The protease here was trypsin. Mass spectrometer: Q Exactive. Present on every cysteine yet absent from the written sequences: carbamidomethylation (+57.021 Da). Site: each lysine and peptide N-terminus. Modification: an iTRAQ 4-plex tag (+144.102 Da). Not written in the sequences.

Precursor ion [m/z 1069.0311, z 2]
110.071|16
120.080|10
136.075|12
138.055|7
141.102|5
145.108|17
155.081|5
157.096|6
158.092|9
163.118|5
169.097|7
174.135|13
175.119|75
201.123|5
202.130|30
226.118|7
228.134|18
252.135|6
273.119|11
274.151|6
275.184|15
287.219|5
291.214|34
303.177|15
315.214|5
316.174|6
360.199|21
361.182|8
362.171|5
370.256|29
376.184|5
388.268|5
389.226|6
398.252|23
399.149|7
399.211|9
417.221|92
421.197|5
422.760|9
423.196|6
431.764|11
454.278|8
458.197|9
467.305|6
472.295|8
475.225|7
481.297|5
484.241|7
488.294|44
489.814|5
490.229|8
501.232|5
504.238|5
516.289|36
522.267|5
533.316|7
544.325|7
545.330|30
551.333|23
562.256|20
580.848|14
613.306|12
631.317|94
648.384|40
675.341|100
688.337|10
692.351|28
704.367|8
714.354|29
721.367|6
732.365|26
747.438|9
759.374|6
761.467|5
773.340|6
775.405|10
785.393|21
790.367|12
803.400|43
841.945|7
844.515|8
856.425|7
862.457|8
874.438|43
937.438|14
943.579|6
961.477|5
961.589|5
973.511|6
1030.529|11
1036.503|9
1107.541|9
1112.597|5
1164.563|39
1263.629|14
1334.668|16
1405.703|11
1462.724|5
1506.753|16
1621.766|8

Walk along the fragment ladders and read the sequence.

Precursor m/z 1069.0311 at 2+ works out to 2136.048 Da neutral mass.

y ions, from the C-terminus, starting at water plus a proton (19.018):
y1 175.119: +156.101 = R
y 361.182: +186.063 = a gap that fits W, or A + D, or E + G (order open)
y 475.225: +114.043 = N
y 562.256: +87.031 = S
y 675.341: +113.085 = L/I
y 790.367: +115.026 = D
y 937.438: +147.071 = F
y 1036.503: +99.065 = V
y 1107.541: +71.038 = A
y 1164.563: +57.022 = G
y 1263.629: +99.066 = V
y 1334.668: +71.039 = A
y 1405.703: +71.035 = A
y 1506.753: +101.050 = T
y 1621.766: +115.013 = D
Subtract the last y ion from the whole peptide (MH+): 515.29 = a stretch that the mass alone does not identify

b ions read from the N-terminal end; the starting point is a proton (1.007):
b1 202.130: +201.123 = G with the terminal +144.10
b2 303.177: +101.047 = T
b3 360.199: +57.022 = G
b4 417.221: +57.022 = G
b5 516.289: +99.068 = V
b6 631.317: +115.028 = D
b7 732.365: +101.048 = T
b8 803.400: +71.035 = A
b9 874.438: +71.038 = A
b10 973.511: +99.073 = V
b11 1030.529: +57.018 = G
b 1462.724: +432.195 = a stretch that the mass alone does not identify

These steps get as far as GTGGVDTAAVGAVFDLSN[186.063 Da]R, leaving the gaps open. L stands for leucine or isoleucine, which have the same mass.

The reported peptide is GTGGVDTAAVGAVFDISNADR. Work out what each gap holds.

AD accounts for the 186.063 gap (calc. 186.064).
Calculated mass 2136.057 Da; observed 2136.048 Da.

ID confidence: 99%
Assigned peaks:
* 175.119 = y1
* 361.182 = y3
* 475.225 = y4
* 562.256 = y5
* 675.341 = y6
* 790.367 = y7
* 937.438 = y8
* 1036.503 = y9
* 1107.541 = y10
* 1164.563 = y11
* 1263.629 = y12
* 1334.668 = y13
* 1405.703 = y14
* 1506.753 = y15
* 1621.766 = y16
* 202.130 = b1
* 303.177 = b2
* 360.199 = b3
* 417.221 = b4
* 516.289 = b5
* 631.317 = b6
* 732.365 = b7
* 803.400 = b8
* 874.438 = b9
* 973.511 = b10
* 1030.529 = b11
* 1462.724 = b15
* 158.092 = y1-17
* 273.119 = y2-17
* 458.197 = y4-17
* 773.340 = y7-17
* 399.211 = b4-18
* 613.306 = b6-18
* 714.354 = b7-18
* 785.393 = b8-18
* 856.425 = b9-18
* 174.135 = a1
* 275.184 = a2
* 389.226 = a4
* 488.294 = a5
* 704.367 = a7
* 775.405 = a8
* 157.096 = internal-GV
* 201.123 = internal-IS
* 228.134 = internal-AVG
* 362.171 = internal-VFD
* 376.184 = internal-FDI
* 120.080 = imm. F
* 145.108 = tag ion